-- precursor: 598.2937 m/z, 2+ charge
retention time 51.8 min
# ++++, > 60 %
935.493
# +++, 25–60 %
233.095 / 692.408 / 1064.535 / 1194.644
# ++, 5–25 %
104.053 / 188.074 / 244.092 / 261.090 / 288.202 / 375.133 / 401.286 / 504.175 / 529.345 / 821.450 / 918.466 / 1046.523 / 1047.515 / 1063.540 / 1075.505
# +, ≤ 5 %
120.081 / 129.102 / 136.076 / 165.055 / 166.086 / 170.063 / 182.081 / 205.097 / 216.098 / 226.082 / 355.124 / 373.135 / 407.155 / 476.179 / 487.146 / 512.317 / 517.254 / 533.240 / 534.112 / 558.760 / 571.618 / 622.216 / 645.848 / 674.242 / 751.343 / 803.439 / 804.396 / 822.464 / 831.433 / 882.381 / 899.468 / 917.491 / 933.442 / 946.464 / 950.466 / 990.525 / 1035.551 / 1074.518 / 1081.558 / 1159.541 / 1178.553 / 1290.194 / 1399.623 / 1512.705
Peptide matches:
1. MENEYQLRL: 99%
Modified residues: none
Formula: C51H82N14O17S
Precursor error: +2.1 ppm
Backbone bonds with an ion: 7 of 8
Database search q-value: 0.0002
Protein's organism: Homo sapiens
Labelled peaks: 104.053 is immonium M, 136.076 is immonium Y, 216.098 is int(EN-CO), 226.082 is int(EN-H2O), 233.095 is a2+, 244.092 is int(EN), 261.090 is b2+, 288.202 is y2+, 355.124 is int(ENE-H2O), 373.135 is int(ENE), 375.133 is b3+, 401.286 is y3+, 407.155 is int(NEY), 476.179 is a4+, 487.146 is b4-NH3+, 504.175 is b4+, 512.317 is y4-NH3+, 529.345 is y4+, 692.408 is y5+, 803.439 is y6-H2O+, 821.450 is y6+, 917.491 is y7-H2O+, 918.466 is y7-NH3+, 935.493 is y7+, 1046.523 is y8-H2O+, 1047.515 is y8-NH3+, 1064.535 is y8+

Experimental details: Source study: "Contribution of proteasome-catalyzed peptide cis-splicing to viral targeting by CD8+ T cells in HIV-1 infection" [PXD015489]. Sampled organism(s): Homo sapiens. No enzymatic digestion preceded the measurement of these peptides. Analysis was carried out on Orbitrap Fusion Lumos.